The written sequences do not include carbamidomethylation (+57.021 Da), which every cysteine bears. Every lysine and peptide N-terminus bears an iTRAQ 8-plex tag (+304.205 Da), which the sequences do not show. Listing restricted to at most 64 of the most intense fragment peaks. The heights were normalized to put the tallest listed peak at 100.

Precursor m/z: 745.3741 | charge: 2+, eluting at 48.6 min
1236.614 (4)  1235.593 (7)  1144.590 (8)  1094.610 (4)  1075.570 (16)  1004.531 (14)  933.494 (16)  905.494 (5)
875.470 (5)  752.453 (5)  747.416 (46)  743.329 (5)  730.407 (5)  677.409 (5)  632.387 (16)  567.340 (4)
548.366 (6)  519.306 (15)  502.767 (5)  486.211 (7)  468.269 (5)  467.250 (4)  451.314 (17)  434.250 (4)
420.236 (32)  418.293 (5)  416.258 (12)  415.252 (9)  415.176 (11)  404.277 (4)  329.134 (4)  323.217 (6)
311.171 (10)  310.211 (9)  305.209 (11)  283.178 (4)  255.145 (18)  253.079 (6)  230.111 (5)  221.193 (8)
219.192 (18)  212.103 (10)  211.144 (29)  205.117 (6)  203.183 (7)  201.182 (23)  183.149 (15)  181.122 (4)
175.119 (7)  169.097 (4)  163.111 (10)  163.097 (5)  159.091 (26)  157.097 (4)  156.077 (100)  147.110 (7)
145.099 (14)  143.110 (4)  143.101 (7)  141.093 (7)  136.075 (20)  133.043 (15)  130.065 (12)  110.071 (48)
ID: DVLDWAACVH
Confidence: secure
Chemical formula: C59[13C]7H100N17[15N]O19S | Monoisotopic mass: 1488.7338 Da | Error: -0.1 ppm | Matched intensity: 52% | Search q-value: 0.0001 | From protein: Prolyl endopeptidase (C7M84_022428, A0A423U6S1) | Species: Penaeus vannamei | Neutral mass: 1488.734 Da | Termini: one end was not made by the enzyme | Stretches of unproven order: none
Fragment matches:
156.077  y1
255.145  y2
415.176  y3
486.211  y4
743.329  y6
420.236  b1
519.306  b2
632.387  b3
747.416  b4
933.494  b5
1004.531  b6
1075.570  b7
1235.593  b8
905.494  a5
110.071  immonium H
133.043  immonium C(cam)
159.091  immonium W
305.209  tag ion

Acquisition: The sample originates from Penaeus vannamei. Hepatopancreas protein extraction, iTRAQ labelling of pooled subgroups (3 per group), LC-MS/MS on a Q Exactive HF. The sample: material: hepatopancreas; treatment: white spot syndrome virus infection; time: 12 h post infection. Protease: trypsin. Acquisition was done on Q Exactive HF.